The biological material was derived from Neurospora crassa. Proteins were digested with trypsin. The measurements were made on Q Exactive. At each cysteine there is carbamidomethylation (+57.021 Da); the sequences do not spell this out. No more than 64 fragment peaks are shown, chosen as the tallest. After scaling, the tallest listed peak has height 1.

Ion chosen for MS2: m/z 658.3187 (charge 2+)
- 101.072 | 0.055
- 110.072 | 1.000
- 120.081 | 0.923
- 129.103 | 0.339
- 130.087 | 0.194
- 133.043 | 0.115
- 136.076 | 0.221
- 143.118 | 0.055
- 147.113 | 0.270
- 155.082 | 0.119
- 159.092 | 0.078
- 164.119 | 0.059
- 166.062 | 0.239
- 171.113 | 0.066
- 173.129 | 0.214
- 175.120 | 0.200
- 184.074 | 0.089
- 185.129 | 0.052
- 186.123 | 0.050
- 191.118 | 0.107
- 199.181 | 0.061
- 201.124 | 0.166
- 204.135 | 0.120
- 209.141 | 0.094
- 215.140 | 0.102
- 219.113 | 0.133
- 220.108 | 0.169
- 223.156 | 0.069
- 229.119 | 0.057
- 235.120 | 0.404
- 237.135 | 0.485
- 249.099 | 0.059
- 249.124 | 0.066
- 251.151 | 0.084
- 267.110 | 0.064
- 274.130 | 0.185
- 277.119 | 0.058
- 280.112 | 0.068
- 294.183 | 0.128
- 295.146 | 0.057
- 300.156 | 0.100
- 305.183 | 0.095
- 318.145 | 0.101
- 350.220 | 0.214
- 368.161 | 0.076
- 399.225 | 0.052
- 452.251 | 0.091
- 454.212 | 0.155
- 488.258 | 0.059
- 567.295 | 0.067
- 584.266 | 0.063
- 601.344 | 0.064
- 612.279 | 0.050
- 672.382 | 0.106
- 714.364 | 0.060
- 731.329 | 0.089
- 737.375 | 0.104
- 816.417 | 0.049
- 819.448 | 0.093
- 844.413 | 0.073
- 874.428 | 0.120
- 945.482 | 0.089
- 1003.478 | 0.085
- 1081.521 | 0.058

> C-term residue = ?
Lysine (K).

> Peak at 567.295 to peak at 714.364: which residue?
Gap: 147.069 | Match: phenylalanine (F) | Residue mass: 147.068

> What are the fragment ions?
imm. H (110.072), imm. F (120.081), y1-H2O (129.103), y1-NH3 (130.087), imm. C(cam) (133.043), imm. Y (136.076), y1 (147.113), int(PG) (155.082), b2 (235.120), b3-H2O (274.130), y2 (294.183), int(FF) (295.146), int(PGY) (318.145), int(GYF) (368.161), y3 (454.212), y4 (567.295), b5-H2O (584.266), int(PGYFF) (612.279), y5 (714.364), b6-H2O (731.329), b7-H2O (844.413), y8 (1081.521)

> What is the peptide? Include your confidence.
HPGYFFLCFK (99%)

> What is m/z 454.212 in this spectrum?
That peak, m/z 454.212, is y3: the last 3 residues (CFK), charge 1+.